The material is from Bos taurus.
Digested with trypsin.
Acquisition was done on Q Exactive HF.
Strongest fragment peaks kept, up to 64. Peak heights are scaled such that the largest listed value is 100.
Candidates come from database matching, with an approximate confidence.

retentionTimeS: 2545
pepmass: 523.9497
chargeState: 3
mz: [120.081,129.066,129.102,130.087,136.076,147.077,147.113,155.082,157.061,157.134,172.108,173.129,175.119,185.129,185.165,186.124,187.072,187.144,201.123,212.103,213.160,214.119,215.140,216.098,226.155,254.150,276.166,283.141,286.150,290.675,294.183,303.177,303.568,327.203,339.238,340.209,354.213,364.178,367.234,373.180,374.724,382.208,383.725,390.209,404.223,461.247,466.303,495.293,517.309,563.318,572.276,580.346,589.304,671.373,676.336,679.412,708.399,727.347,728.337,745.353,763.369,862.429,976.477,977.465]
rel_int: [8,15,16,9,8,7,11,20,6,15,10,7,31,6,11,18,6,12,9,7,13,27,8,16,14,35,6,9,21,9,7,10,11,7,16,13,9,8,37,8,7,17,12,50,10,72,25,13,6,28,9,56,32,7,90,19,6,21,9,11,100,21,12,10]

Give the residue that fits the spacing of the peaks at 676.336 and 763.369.
The residue mass of serine (S) is 87.032, which matches the gap of 87.033.

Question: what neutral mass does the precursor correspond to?
Evaluating 3 × (m/z − 1.00728) gives 1568.827 Da.

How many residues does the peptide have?
16 residues.

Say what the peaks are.
175.12 [y1] | 303.18 [y2] | 390.21 [y3] | 461.25 [y4] | 589.30 [y5] | 676.34 [y6] | 763.37 [y7] | 862.43 [y8] | 976.48 [y9] | 129.07 [b2] | 283.14 [b4] | 382.21 [b5] | 495.29 [b6] | 708.40 [b8] | 286.15 [y2-NH3] | 373.18 [y3-NH3] | 572.28 [y5-NH3] | 745.35 [y7-H2O] | 354.21 [a5] | 155.08 [int. PG] | 185.17 [int. VI-CO] | 186.12 [int. VN-CO] | 213.16 [int. VI] | 214.12 [int. VN] | 216.10 [int. SQ] | 254.15 [int. PGV] | 327.20 [int. IVN] | 367.23 [int. PGVI] | 466.30 [int. PGVIV] | 580.35 [int. PGVIVN]

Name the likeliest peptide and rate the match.
GAPGVIVNVSSQASQR (confidence 0.99)

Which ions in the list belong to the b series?
b2, b4, b5, b6 and b8.

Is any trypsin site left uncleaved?
None present.

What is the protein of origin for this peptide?
L-xylulose reductase (DCXR, Q1JP75), residues 126 to 141.